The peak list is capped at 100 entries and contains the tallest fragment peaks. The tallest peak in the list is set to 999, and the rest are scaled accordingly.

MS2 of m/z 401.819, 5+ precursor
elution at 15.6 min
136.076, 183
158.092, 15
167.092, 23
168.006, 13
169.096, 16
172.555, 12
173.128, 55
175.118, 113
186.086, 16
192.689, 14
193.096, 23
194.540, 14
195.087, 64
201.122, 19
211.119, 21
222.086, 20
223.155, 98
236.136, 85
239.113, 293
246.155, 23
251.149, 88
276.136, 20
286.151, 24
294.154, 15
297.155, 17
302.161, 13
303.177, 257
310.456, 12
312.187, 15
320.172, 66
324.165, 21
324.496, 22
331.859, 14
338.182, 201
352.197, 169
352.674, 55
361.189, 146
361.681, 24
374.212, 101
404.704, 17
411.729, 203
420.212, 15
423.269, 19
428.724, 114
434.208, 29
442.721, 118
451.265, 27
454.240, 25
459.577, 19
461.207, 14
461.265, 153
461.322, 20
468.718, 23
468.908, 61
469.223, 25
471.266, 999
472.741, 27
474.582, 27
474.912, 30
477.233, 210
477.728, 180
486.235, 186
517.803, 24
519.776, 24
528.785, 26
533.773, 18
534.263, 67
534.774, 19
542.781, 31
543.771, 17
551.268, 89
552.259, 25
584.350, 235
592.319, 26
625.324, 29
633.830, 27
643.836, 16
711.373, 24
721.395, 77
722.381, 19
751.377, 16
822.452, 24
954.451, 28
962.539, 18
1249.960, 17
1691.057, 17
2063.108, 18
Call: KGNNHLGYSLVTHIPAGAR
Assignment confidence: 0.99
PTMs: none
Elemental formula: C88H141N29O25
Intensity explained: 83%
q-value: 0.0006
Protein's organism: Mus musculus
Interpreted peaks: 136.08 = imm(Y), 158.09 = y1-NH3, 169.10 = b2-NH3, 173.13 = int(SL-CO), 175.12 = y1, 201.12 = int(SL), 211.12 = int(TH-CO), 223.16 = int(HL-CO), 236.14 = y5++, 239.11 = int(TH), 246.16 = y2, 251.15 = int(HL), 276.14 = b5++, 286.15 = y3-NH3, 297.16 = int(PAGA), 303.18 = y3, 320.17 = int(VTH-H2O), 324.17 = b6-NH3++, 324.50 = b9+++, 338.18 = int(VTH), 352.20 = int(THI), 352.67 = b7-NH3++, 361.19 = b7++, 374.21 = y4, 411.73 = y8++, 434.21 = b8-NH3++, 442.72 = b8++, 451.27 = int(LVTH), 454.24 = y5-NH3, 461.27 = y9++, 471.27 = y5, 474.58 = b13+++, 474.91 = b13+++ M+1, 477.23 = b9-H2O++, 477.73 = b9-NH3++, 486.24 = b9++, 517.80 = y10++, 533.77 = b10-H2O++, 534.26 = b10-NH3++, 542.78 = b10++, 551.27 = b5, 584.35 = y6, 592.32 = b11++, 633.83 = b12-H2O++, 711.37 = b13++, 822.45 = y8, 954.45 = b9-NH3

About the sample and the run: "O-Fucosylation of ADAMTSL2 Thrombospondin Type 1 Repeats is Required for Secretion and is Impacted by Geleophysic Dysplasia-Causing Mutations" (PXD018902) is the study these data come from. Origin (species): Mus musculus. Proteolysis was carried out with trypsin. How were the spectra acquired? On Q Exactive, using HCD.